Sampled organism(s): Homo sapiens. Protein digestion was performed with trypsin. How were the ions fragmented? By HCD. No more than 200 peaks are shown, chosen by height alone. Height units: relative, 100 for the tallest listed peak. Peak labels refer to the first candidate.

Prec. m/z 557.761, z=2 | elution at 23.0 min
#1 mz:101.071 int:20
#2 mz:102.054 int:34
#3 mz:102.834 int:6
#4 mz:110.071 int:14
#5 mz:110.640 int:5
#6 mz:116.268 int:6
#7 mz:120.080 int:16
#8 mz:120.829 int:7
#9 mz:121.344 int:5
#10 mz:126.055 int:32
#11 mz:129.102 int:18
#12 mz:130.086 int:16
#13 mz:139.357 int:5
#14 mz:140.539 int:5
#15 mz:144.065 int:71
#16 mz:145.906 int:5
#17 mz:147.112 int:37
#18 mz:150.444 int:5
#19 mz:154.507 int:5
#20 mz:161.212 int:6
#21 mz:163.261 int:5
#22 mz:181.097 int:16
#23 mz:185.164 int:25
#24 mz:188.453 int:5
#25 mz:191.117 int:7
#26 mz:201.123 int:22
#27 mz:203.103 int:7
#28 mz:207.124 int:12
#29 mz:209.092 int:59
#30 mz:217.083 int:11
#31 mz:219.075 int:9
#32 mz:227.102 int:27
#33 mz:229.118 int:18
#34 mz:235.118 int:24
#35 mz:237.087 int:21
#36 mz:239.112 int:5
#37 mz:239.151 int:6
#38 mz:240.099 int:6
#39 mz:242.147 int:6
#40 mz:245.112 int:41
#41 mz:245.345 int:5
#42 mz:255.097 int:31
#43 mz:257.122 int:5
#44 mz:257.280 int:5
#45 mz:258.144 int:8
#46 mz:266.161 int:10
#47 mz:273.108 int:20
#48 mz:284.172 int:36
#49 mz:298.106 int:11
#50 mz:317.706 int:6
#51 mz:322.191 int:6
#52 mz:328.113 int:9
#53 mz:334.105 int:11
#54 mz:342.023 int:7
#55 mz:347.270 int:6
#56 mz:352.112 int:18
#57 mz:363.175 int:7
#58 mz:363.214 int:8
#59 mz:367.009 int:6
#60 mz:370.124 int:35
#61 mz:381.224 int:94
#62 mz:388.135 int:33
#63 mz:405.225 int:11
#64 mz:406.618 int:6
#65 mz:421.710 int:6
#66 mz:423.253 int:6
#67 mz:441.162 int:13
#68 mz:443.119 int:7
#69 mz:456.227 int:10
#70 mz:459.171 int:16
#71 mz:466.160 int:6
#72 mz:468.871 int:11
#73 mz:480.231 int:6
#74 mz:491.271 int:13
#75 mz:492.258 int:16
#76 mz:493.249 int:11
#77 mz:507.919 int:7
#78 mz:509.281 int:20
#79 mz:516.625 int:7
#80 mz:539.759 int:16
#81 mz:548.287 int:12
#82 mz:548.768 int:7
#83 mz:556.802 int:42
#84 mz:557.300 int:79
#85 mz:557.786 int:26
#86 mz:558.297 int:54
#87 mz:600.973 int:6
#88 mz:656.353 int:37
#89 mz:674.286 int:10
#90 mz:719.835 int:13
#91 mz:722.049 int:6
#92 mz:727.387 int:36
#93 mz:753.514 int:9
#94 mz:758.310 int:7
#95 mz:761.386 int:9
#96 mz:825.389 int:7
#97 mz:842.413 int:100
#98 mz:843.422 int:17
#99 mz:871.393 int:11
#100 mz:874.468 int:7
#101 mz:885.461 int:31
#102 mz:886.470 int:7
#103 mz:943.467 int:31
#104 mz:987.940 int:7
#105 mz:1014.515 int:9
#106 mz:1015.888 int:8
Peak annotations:
147.112 y1 +K
284.172 y2 +H
381.224 y3 +P
509.281 y4 +Q
656.353 y5 +F
727.387 y6 +A
842.413 y7 +D
421.710 y7 2+
943.467 y8 +T
273.108 b2 +[Acetyl]-ET
388.135 b3 +D
459.171 b4 +A
129.102 y1-H2O
130.086 y1-NH3
266.161 y2-H2O
363.214 y3-H2O
491.271 y4-H2O
492.258 y4-NH3
825.389 y7-NH3
255.097 b2-H2O
370.124 b3-H2O
441.162 b4-H2O
144.065 a1
245.112 a2
207.124 int. PH-CO
217.083 int. TD
235.118 int. PH
363.175 int. QPH
101.071 immonium Q
102.054 immonium E
110.071 immonium H
120.080 immonium F
843.422 y7 M+1
Assignment: [Acetyl]-ETDAFQPHK
ID confidence: 0.99
Molecular formula: C49H71N13O17
Explained intensity: 50%
Cleavages seen: 8 of 8
Species: Homo sapiens
Observed mass: 1113.507 Da